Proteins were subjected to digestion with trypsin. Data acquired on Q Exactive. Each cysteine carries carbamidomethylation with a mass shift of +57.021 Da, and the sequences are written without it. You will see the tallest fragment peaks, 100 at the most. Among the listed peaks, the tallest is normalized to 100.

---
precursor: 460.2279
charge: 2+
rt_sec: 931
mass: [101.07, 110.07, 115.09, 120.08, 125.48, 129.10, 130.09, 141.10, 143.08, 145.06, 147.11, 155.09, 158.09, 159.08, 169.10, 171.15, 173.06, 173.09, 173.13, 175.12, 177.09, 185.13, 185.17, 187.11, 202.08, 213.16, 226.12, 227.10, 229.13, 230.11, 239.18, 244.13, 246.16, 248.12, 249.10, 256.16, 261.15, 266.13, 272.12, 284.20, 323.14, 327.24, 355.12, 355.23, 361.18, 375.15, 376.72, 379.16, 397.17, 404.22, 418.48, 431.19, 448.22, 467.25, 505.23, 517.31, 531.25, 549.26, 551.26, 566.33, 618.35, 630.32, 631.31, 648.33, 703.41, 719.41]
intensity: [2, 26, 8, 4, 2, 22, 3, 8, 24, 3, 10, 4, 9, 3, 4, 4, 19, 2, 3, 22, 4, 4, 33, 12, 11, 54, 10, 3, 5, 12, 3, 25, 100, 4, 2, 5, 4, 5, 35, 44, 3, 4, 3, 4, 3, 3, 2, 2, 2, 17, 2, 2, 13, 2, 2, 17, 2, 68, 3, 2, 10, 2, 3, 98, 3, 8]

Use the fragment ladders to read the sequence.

Charge 2+ and m/z 460.2279 put the neutral mass of the precursor at 918.441 Da.

The y series goes from the C-terminus, and its starting value is water plus a proton (19.018):
y1 175.12: +156.10 = R
y2 246.16: +71.04 = A
y3 361.18: +115.02 = D
y4 448.22: +87.04 = S
y5 549.26: +101.04 = T
y6 648.33: +99.07 = V
Subtract the last y ion from the whole peptide (MH+): 271.12 = a gap (could be D + R, in either order)

b series, N-terminal residue first, counted from a proton (1.007):
b2 173.06: +172.05 = a gap (could be D + G, in either order)
b3 272.12: +99.06 = V

Result: [172.05 Da]VVTSDAR, incomplete where a mass is shown.

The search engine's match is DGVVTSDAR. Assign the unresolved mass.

172.05 = DG (calculated 172.048)
Total: 918.441 Da calculated, 918.441 Da from the precursor.

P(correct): 99%
Labelled peaks:
  175.12 y(1)
  246.16 y(2)
  361.18 y(3)
  448.22 y(4)
  549.26 y(5)
  648.33 y(6)
  173.06 b(2)
  272.12 b(3)
  158.09 y(1)-17
  229.13 y(2)-17
  431.19 y(4)-17
  531.25 y(5)-18
  630.32 y(6)-18
  631.31 y(6)-17
  145.06 a(2)
  244.13 a(3)
  256.16 internal-GVV
  375.15 internal-TSDA